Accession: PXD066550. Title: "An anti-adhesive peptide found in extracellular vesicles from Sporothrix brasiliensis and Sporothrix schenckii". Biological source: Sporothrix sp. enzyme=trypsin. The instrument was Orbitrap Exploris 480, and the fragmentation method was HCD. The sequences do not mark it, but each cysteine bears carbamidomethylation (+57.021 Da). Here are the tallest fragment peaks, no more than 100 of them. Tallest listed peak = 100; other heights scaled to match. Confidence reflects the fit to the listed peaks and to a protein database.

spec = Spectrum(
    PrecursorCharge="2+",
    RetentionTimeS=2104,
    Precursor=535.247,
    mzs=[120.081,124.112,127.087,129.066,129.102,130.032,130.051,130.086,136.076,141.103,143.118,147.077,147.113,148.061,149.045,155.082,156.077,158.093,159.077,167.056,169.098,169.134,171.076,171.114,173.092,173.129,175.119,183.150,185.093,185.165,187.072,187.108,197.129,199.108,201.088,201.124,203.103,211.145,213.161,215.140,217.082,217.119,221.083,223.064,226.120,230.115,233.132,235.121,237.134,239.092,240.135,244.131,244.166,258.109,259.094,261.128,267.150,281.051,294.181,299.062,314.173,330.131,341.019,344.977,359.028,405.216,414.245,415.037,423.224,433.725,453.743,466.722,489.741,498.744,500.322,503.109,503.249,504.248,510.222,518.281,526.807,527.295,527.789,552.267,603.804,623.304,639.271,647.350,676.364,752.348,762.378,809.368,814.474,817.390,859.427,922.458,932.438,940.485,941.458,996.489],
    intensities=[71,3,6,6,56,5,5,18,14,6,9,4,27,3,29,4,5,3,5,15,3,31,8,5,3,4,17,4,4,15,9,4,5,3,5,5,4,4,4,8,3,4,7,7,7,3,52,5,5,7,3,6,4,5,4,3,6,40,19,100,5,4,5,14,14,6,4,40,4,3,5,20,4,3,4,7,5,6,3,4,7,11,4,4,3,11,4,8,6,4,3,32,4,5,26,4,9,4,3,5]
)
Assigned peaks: {"y1": 147.113, "y2": 294.181, "y3": 423.224, "y4": 552.267, "y5": 623.304, "y6": 752.348, "y7": 809.368, "y8": 922.458, "b2": 261.128, "y1-18": 129.102, "y1-17": 130.086, "y3-18": 405.216, "b2-64": 197.129, "a2": 233.132, "parent-64^2": 503.249, "int(GEA)": 258.109, "int(EAE)": 330.131, "immonium F": 120.081}
Putative peptide: M(+15.99)IGEAEEFK
Conf.: 99%
Modified residues: oxidation on M1
Chemical formula: C46H72N10O17S
Theoretical neutral mass: 1068.4798 Da
Explained intensity: 31%
Source protein: Heat shock protein ssb1 (SSB1, A0ABP0D3D5)
Position in protein: 523-531